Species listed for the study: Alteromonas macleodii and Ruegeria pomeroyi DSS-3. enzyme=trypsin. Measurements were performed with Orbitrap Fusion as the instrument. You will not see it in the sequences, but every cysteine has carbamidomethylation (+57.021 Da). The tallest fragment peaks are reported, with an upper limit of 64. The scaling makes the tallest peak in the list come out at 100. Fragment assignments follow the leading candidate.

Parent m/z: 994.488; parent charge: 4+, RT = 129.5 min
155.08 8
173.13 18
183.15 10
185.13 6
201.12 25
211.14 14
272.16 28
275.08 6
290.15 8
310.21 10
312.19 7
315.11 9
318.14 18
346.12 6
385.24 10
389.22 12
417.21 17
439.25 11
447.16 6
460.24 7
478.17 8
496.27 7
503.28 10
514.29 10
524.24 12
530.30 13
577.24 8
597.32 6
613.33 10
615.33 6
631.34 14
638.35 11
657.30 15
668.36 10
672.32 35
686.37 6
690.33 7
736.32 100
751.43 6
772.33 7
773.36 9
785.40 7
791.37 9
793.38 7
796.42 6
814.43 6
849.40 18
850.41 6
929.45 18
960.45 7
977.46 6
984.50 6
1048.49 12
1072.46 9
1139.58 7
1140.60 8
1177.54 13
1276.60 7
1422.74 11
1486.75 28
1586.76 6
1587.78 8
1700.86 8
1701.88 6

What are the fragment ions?
524.24  y4
736.32  y6
849.40  y7
977.46  y8
1048.49  y9
1177.54  y10
1276.60  y11
1486.75  y13
1587.78  y14
1700.86  y15
201.12  b2
272.16  b3
385.24  b4
514.29  b5
615.33  b6
686.37  b7
814.43  b8
929.45  b9
1139.58  b11
460.24  y4-CH4SO
672.32  y6-CH4SO
960.45  y8-NH3
984.50  y9-CH4SO
1422.74  y13-CH4SO
785.40  y14-H2O++
496.27  b5-H2O
597.32  b6-H2O
668.36  b7-H2O
796.42  b8-H2O
173.13  a2
155.08  internal-PG
183.15  internal-PI-CO
185.13  internal-AL
211.14  internal-PI
275.08  internal-CN
310.21  internal-PLV
312.19  internal-PIT
315.11  internal-CPG
318.14  internal-PGY
346.12  internal-CNA
417.21  internal-PGYV
439.25  internal-PLVE
447.16  internal-TCNA
478.17  internal-CPGY
530.30  internal-PGYVL
631.34  internal-PGYVLT
638.35  internal-PLVEAQ
657.30  internal-PITCNA

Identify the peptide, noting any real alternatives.
TVALETAQDPITCNAICPGYVLTPLVEAQIPDTM[Oxidation]EK
Conf.: high, 99%

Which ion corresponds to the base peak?
The signal at m/z 736.32 corresponds to y6, namely the last 6 residues (PDTMEK), charge 1+.

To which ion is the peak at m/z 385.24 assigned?
At m/z 385.24: b4, corresponding to the first 4 residues (TVAL), charge 1+.

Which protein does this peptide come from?
D-beta-hydroxybutyrate dehydrogenase (bdh-1, Q5LRR0, Ruegeria pomeroyi), residues 165 to 200.

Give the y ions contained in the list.
y4, y6, y7, y8, y9, y10, y11, y13, y14 and y15.